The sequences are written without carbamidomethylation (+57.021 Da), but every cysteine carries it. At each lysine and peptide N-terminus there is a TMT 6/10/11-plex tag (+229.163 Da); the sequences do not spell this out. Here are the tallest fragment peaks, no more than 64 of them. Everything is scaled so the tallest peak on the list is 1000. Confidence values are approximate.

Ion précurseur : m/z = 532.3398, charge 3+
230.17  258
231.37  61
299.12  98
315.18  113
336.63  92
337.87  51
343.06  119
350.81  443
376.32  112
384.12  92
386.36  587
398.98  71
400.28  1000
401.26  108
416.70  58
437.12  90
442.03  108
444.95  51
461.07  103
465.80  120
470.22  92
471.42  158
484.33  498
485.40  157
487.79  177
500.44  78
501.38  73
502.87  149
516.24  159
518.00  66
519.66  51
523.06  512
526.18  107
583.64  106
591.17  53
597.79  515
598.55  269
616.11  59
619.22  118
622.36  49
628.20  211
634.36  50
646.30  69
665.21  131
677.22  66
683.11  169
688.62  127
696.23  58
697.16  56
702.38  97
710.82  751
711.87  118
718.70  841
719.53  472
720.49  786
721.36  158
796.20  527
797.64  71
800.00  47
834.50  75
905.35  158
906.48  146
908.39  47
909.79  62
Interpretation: LKVPAVQPER
Confidence in the match: 90%
Molecular formula: C67[13C]8H129N17[15N]2O18; Theoretical neutral mass: 1593.9972 Da; Mass error: +0.2 ppm; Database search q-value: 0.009; Stretches of unproven order: K2-V3, P4-A5, V6-Q7, P8-E9
Labelled peaks: 343.06 is b1, 384.12 is y3-NH3, 398.98 is y7^2, 400.28 is b3^2, 484.33 is b5^2, 597.79 is b7^2, 628.20 is y5, 710.82 is b9^2, 796.20 is y7

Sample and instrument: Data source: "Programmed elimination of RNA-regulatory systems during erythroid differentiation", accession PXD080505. Species listed for the study: Homo sapiens and Mus musculus. Sample details: material: sorted blood reticulocytes; method: TMT multiplexed, SPS-MS3 with FAIMS; fraction: BPRP fraction 06. Proteins were proteolysed with trypsin. The fragments were produced by CID. Low-resolution MS/MS; allow 0.5 m/z on fragment masses.